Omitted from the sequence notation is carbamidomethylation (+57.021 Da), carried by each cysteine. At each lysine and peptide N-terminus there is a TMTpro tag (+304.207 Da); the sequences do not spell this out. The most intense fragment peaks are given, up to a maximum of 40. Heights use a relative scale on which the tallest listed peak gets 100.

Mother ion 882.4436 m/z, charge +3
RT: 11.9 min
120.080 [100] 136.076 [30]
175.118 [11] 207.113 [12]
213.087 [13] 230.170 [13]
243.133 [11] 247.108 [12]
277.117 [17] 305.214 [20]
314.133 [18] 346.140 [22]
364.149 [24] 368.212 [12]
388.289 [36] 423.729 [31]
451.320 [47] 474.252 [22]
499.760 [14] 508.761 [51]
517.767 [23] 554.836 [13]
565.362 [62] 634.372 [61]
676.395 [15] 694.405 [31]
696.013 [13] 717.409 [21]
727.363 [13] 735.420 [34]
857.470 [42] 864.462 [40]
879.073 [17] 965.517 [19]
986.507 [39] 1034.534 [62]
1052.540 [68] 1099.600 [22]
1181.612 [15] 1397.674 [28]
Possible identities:
  ESLTETSFESMIEYENK (confidence 99%)
Theoretical neutral mass: 2644.3075 Da; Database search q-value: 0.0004; Protein: Reticulon-4 (RTN4, Q9NQC3); Species: Homo sapiens
Labelled peaks: 120.080: Imm-F, 136.076: Imm-Y, 243.133: int IE, 277.117: int FE, 305.214: tag ion, 346.140: int SFE-H2O, 364.149: int SFE, 451.320: y(1), 565.362: y(2), 634.372: b(3), 676.395: y(3)-H2O, 694.405: y(3), 717.409: b(4)-H2O, 735.420: b(4), 857.470: y(4), 864.462: b(5), 965.517: b(6), 986.507: y(5), 1034.534: b(7)-H2O, 1052.540: b(7), 1099.600: y(6), 1397.674: b(10)-H2O

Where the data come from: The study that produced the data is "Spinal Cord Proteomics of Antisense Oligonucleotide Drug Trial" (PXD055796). The sample was sourced from Homo sapiens. Experimental condition: run type: fraction series; material: spinal cord tissue; extract: high-pH reversed-phase peptide fraction; fraction: 58. The sample was digested using trypsin. For these measurements the instrument was Orbitrap Astral and fragmentation was done by HCD.